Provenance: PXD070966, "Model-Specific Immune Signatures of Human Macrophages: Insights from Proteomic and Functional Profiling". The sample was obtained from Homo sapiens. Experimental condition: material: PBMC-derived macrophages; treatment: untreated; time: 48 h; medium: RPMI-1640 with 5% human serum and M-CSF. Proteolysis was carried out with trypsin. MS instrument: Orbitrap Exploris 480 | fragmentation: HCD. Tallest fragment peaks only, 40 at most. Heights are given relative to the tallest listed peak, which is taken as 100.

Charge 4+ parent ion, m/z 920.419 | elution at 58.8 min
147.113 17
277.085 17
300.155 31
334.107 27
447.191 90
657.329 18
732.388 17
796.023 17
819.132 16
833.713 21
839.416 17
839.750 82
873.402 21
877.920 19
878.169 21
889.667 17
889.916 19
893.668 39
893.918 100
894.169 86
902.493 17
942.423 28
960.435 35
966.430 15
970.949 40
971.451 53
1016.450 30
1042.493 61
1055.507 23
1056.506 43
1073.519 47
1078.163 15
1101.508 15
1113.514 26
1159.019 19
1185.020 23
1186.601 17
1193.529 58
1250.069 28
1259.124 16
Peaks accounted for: {"147.113": "y1 +K", "732.388": "y7", "902.493": "y9 +GI", "1078.163": "y29^3", "300.155": "b3 +IGE", "447.191": "b4 +M[Oxidation]", "657.329": "b6 +PL", "873.402": "b8 +TD", "960.435": "b9 +S", "1073.519": "b10 +I", "1186.601": "b11 +L", "1159.019": "b21^2", "942.423": "b9-18", "1055.507": "b10-18", "334.107": "int(GEM[Oxidation])"}
Peptide call: IGEM[Oxidation]PLTDSILC[Carbamidomethyl]DGLTDAFHNC[Carbamidomethyl]HM[Dioxidation]GITAENVAK
How sure: 35%
Also possible: none of these (confidence 65%)
Observed mass: 3677.647 Da